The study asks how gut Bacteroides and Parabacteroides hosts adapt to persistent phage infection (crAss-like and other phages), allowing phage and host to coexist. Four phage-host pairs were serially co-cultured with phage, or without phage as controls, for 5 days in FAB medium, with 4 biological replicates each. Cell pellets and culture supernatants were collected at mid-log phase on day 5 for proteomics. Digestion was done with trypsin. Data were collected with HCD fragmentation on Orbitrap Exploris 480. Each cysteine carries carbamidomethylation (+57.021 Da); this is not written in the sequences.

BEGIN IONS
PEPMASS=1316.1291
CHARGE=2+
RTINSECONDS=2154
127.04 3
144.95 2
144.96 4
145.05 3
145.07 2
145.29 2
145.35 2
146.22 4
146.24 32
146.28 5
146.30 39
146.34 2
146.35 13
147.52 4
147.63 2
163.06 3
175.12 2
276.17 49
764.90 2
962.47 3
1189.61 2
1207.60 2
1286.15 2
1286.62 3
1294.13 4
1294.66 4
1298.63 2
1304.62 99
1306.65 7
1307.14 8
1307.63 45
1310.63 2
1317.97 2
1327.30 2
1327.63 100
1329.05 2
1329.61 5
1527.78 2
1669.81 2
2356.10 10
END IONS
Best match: YREQKQELNDPNQQAAAQQDTR (tentative, 60%)
Peak assignments:
175.12	y1 +R
276.17	y2 +T
1327.63	y12
1669.81	y15 +LND
962.47	b7
1189.61	b9 +LN
1304.62	b10 +D
2356.10	b20
1286.62	b10-H2O
1307.14	parent-H2O^2
1307.63	parent-NH3^2